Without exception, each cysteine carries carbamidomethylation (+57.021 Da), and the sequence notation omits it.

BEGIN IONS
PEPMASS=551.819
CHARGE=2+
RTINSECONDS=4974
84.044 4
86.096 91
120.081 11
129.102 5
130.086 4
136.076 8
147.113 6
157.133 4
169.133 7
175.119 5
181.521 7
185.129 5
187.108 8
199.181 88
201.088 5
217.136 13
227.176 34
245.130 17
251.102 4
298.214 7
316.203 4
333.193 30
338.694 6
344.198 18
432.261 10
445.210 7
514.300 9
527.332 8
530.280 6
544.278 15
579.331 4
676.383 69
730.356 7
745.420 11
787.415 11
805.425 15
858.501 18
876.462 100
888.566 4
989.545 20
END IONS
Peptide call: LLAEPFVWK
Confidence: secure, 99%
Lower-ranked matches: none found
Elemental formula: C56H83N11O12
Monoisotopic mass: 1101.6223 Da
Explained intensity: 82%
Cleavages seen: 8 of 8
Taxon: Toxoplasma gondii
Measured neutral mass: 1101.623 Da
Residues the ladder does not order: none
Annotated peaks: 147.113 = y1 | 333.193 = y2 | 432.261 = y3 | 579.331 = y4 | 676.383 = y5 | 338.694 = y5++ | 805.425 = y6 | 876.462 = y7 | 989.545 = y8 | 227.176 = b2 | 298.214 = b3 | 129.102 = y1-H2O | 130.086 = y1-NH3 | 787.415 = y6-H2O | 199.181 = a2 | 157.133 = int(LA-CO) | 185.129 = int(LA) | 201.088 = int(AE) | 245.130 = int(PF) | 344.198 = int(PFV) | 445.210 = int(AEPF) | 530.280 = int(PFVW) | 84.044 = immonium E-H2O | 86.096 = immonium L/I | 120.081 = immonium F

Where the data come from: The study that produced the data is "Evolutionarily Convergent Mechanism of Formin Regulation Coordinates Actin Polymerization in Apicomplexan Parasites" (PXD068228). The sample comes from Toxoplasma gondii ME49. enzyme=trypsin. Note that the instrument was Orbitrap Eclipse.